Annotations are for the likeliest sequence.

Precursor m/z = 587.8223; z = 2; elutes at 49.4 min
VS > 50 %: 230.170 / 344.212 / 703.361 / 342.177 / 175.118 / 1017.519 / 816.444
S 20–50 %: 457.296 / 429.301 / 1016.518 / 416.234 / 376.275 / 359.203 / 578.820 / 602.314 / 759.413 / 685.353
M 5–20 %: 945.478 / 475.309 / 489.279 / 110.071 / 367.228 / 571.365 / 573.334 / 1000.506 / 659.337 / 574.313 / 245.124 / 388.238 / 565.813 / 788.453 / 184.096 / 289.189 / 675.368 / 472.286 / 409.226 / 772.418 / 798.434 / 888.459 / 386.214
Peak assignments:
175.118,y_1
230.170,intact tag
245.124,y_2-NH3
342.177,y_3-NH3
359.203,y_3
388.238,a_2
416.234,b_2
472.286,y_4
573.334,y_5
574.313,a_3
578.820,precursor-H2O++
602.314,b_3
675.368,a_4
685.353,b_4-H2O
703.361,b_4
759.413,y_6
788.453,a_5
798.434,b_5-H2O
816.444,b_5
888.459,y_7
Top candidate: (+229.16)-GEWTLPSR
Confidence: high, 99%
Error: -3.8 ppm; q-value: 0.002; Source protein: Palmitoyl-protein thioesterase ABHD10, mitochondrial (Abhd10, Q6PE15); Protein positions: 192-199

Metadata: Species in the dataset: Homo sapiens and Mus musculus. Recorded for this sample: method: TMT isobaric labelling, high pH reversed-phase fractionation, nanoLC-MS/MS DDA; fraction: fraction 10. The digesting enzyme was trypsin. The spectra were recorded with HCD fragmentation.